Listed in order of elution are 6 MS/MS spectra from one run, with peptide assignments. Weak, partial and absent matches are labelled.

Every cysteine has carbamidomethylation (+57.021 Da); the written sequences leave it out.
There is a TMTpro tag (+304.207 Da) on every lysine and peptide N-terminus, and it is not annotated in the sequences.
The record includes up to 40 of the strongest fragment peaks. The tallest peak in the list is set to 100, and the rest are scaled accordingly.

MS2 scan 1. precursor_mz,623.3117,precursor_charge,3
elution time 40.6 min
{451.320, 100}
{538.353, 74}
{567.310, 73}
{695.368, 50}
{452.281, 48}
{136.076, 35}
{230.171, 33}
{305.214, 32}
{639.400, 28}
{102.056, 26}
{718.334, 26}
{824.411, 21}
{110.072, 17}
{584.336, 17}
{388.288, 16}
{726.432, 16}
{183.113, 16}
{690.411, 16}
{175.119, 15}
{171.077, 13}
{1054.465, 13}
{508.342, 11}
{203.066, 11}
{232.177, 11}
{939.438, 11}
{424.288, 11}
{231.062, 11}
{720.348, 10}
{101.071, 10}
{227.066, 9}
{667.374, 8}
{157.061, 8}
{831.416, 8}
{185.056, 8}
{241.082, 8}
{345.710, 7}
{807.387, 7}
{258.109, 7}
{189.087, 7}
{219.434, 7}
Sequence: FDQEDDSSTSK with an M+1 precursor - 0.99
Fragment annotation: 101.07 Q immonium, 102.06 E immonium, 171.08 internal ST-H2O, 185.06 internal DS-H2O, 189.09 internal ST, 203.07 internal DS, 231.06 internal DD, 258.11 internal QE, 305.21 whole tag, 424.29 a1, 451.32 y1, 452.28 b1, 538.35 y2, 567.31 b2, 639.40 y3, 667.37 a3, 695.37 b3, 726.43 y4, 807.39 b4-NH3, 824.41 b4, 939.44 b5, 1054.47 b6

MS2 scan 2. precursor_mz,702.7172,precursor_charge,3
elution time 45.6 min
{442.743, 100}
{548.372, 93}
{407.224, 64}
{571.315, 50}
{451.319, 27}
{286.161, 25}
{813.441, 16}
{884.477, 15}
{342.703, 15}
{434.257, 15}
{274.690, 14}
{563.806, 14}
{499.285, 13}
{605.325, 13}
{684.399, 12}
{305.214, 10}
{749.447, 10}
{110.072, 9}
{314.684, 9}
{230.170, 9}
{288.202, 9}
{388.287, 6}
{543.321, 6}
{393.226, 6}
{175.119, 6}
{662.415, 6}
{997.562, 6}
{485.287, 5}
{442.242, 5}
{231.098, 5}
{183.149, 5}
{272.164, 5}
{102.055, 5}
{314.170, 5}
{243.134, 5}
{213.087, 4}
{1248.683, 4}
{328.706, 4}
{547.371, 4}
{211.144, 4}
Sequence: EHIEALETESNPK with an M+1 precursor - 0.99
Fragment annotation: 102.06 E immonium, 110.07 H immonium, 213.09 internal ET-H2O, 231.10 internal ET, 243.13 internal IE, 274.69 y2^2, 286.16 b2^2, 305.21 whole tag, 314.17 internal IEA, 342.70 b3^2, 407.22 b4^2, 434.26 b1, 442.74 b5^2, 451.32 y1, 499.29 b6^2, 543.32 a2, 548.37 y2, 563.81 b7^2, 571.32 b2, 605.33 b8-H2O^2, 662.42 y3, 684.40 b3, 749.45 y4, 813.44 b4, 884.48 b5, 997.56 b6

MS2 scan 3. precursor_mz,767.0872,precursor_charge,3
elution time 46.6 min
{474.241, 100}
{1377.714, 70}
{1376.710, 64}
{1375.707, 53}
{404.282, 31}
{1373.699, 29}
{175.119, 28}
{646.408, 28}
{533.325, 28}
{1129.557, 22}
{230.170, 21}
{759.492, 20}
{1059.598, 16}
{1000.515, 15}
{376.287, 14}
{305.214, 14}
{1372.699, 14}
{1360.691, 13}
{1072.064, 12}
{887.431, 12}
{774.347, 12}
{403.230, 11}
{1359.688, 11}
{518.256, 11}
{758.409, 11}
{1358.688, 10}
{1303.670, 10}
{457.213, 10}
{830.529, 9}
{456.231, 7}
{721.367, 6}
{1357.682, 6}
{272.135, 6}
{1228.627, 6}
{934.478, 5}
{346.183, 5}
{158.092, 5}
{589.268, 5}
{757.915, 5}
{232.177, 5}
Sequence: EGETVNVVTKDDVER with an M+1 precursor - 0.85
Fragment annotation: 158.09 y1-NH3, 175.12 y1, 305.21 whole tag, 403.23 y3, 518.26 y4, 721.37 b4, 934.48 b6

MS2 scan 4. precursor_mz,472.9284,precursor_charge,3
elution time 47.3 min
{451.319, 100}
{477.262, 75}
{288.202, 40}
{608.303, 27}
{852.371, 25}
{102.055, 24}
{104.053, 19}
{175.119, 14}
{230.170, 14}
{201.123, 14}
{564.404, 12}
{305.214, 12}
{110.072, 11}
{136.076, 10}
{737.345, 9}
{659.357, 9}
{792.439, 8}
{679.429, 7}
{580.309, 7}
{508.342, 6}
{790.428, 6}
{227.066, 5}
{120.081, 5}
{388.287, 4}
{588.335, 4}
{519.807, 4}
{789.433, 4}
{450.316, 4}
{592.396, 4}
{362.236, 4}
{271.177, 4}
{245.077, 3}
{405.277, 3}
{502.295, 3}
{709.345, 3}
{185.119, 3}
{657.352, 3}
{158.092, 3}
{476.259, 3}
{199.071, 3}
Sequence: GDMEDIK with an M+1 precursor - 0.99
Fragment annotation: 102.06 E immonium, 104.05 M immonium, 227.07 internal ED-H2O, 245.08 internal ED, 305.21 whole tag, 362.24 b1, 451.32 y1, 477.26 b2, 564.40 y2, 580.31 a3, 608.30 b3, 679.43 y3, 737.35 b4, 852.37 b5

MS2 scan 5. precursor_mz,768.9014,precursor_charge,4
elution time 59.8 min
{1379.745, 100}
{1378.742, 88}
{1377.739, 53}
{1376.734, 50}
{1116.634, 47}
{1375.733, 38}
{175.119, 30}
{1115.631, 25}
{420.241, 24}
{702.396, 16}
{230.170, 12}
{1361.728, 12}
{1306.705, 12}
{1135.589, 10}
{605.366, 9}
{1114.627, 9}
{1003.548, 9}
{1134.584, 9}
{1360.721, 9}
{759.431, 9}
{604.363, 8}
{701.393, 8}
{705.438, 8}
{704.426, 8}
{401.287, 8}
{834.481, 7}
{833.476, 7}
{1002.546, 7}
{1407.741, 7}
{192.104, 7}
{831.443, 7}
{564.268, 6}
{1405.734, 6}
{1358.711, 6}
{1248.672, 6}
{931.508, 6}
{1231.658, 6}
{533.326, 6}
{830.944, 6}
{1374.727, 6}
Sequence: GGSTGYDNAVALPAGGRGDEEELVK with an M+2 precursor - 0.30; alternatively GGSTGYDN[+0.9840]AVALPAGGRGDEEELVK with an M+1 precursor - 0.15
The extra dalton could be deamidation or an isotope peak.
Fragment annotation, assuming the first: 830.94 y13^2, 831.44 y13^2 13C, 1360.72 y9-H2O, 1361.73 y9-NH3, 1378.74 y9, 1379.75 y9 13C

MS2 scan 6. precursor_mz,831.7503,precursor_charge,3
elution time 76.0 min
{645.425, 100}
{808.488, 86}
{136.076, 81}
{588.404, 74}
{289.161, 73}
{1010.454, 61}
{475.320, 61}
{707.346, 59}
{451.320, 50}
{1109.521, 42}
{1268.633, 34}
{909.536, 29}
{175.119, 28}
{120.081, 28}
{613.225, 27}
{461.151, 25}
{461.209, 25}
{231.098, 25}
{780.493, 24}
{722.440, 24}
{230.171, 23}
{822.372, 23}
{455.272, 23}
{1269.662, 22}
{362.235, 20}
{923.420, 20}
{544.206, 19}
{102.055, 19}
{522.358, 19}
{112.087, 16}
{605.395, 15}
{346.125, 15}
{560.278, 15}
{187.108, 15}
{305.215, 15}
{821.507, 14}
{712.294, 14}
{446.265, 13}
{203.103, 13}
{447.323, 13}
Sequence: GILGYTEEDVVSNDFLGDSR with an M+3 precursor - 0.99
Fragment annotation: 102.06 E immonium, 112.09 R-NH3 immonium, 120.08 F immonium, 136.08 Y immonium, 175.12 y1, 187.11 internal VS, 203.10 internal TE-CO, 231.10 internal TE, 305.22 whole tag, 362.24 b1, 447.32 a2, 475.32 b2, 588.40 b3, 645.43 b4, 780.49 a5, 808.49 b5, 909.54 b6, 923.42 y8, 1010.45 y9, 1109.52 y10

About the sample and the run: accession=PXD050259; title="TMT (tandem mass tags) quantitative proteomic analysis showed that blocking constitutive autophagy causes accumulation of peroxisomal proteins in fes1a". Source organism: Arabidopsis thaliana. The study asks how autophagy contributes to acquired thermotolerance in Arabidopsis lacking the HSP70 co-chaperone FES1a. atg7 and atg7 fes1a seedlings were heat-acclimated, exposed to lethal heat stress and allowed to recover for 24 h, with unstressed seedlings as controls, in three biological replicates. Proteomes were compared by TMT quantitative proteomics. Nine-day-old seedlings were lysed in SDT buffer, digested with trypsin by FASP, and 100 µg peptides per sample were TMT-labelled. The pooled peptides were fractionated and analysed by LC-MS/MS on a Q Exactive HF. Recorded for this sample: material: seedlings; medium: MS solid medium. The proteins had been digested by trypsin. MS/MS on Q Exactive HF, fragmentation by HCD.